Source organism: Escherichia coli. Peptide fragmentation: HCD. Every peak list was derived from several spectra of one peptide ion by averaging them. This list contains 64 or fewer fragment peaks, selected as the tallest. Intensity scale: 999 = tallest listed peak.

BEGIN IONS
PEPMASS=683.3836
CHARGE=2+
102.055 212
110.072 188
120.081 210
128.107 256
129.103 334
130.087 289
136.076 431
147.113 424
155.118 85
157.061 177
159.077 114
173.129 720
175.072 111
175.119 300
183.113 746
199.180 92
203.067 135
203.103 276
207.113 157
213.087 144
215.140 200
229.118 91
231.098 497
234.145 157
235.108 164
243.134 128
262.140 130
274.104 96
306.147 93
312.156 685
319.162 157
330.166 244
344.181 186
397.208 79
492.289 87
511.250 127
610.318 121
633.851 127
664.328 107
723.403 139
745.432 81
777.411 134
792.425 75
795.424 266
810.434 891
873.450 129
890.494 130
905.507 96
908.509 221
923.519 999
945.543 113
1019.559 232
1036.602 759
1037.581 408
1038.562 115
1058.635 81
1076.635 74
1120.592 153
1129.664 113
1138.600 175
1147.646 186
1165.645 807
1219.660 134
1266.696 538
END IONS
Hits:
- VTELLSLVGLGDK and a sodium ion in place of a proton (+21.982 Da), position not fixed by the fragments (prob. 99%)
Source protein: Methionine import ATP-binding protein MetN (metN, P30750)
Organism: Escherichia coli
Fragment ions: y1 at 147.11 | y5 at 511.25 | y6 at 610.32 | y7 at 723.40 | y8 at 810.43 | y9 at 923.52 | y10 at 1036.60 | y11 at 1165.65 | y12 at 1266.70 | y12(2+) at 633.85 | b3 at 330.17 | b12 at 1219.66 | y1-H2O at 129.10 | y1-NH3 at 130.09 | y8-H2O at 792.43 | y8-NH3(2+) at 397.21 | y9-H2O at 905.51 | y11-H2O at 1147.65 | b2-H2O at 183.11 | b3-H2O at 312.16 | a2 at 173.13 | int(TE-CO) at 203.10 | int(TE-H2O) at 213.09 | int(EL-CO) at 215.14 | int(TE) at 231.10 | int(EL) at 243.13 | int(TEL) at 344.18 | imm E at 102.06